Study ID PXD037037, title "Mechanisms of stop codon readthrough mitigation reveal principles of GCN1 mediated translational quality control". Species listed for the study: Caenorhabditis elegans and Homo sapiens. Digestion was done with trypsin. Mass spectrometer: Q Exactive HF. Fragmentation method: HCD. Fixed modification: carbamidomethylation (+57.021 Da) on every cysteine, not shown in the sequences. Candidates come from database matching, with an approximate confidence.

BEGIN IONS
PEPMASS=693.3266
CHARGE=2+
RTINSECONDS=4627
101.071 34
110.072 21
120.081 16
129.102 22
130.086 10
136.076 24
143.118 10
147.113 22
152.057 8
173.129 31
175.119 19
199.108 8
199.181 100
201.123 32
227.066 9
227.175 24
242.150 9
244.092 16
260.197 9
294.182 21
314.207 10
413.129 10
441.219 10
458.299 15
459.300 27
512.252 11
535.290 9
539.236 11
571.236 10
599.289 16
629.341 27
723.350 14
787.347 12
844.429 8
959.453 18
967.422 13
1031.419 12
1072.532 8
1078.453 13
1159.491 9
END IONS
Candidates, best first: {"IIQN[+0.9840]EGMSAM[+15.9949]FK": 0.95}
Mods: deamidation on N4 and oxidation on M10; Chemical formula: C59H96N14O20S2; Calculated monoisotopic mass: 1384.6367 Da; Protein's organism: Caenorhabditis elegans
Fragment ions:
m/z 147.113: y_1
m/z 294.182: y_2
m/z 441.219: y_3
m/z 512.252: y_4
m/z 599.289: y_5
m/z 787.347: y_7
m/z 1031.419: y_9
m/z 1159.491: y_10
m/z 227.175: b_2
m/z 129.102: y_1-H2O
m/z 130.086: y_1-NH3
m/z 535.290: y_5-CH4SO
m/z 723.350: y_7-CH4SO
m/z 967.422: y_9-CH4SO
m/z 571.236: y_10-H2O++
m/z 199.181: a_2
m/z 101.071: Imm-Q
m/z 120.081: Imm-F